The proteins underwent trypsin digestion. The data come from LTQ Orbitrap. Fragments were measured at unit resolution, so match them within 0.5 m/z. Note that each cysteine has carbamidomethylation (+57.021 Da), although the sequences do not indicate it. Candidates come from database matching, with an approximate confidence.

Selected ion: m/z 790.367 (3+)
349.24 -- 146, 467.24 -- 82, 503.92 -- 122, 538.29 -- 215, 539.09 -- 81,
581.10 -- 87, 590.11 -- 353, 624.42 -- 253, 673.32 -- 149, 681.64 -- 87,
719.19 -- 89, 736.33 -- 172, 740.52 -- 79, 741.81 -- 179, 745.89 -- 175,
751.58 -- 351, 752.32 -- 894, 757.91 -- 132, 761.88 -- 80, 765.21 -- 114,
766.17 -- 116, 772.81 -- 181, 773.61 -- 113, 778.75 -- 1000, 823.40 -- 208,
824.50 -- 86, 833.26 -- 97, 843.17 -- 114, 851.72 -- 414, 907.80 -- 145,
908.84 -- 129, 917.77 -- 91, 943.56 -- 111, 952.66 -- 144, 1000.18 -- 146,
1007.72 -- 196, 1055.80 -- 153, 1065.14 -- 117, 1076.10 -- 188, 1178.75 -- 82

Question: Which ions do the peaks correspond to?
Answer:
y3+	349.24
y7+	736.33
y8+	823.40
y9+	952.66
y11++	590.11
y12++	673.32
y15++	851.72
y16++	907.80
y17++	943.56
y18++	1000.18
y12-H3PO4++	624.42
b4-NH3+	467.24
b5-NH3+	538.29
precursor-H3PO4+++	757.91
y8+ iso1	824.50

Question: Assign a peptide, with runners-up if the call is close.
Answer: QLELALKLDS[+79.9663]PEESSNGESSR - 0.99

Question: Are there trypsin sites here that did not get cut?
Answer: 1: after K7.

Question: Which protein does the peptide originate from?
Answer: Ankyrin repeat family protein (At1g04780, Q8GXW8), residues 347 to 367 (not unique: other genes encoding it, 2).

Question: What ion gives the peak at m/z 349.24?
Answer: It is y3+ at m/z 349.24: the last 3 residues (SSR), charge 1+.

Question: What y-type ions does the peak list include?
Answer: y3, y7, y8, y9, y11, y12, y15, y16, y17 and y18.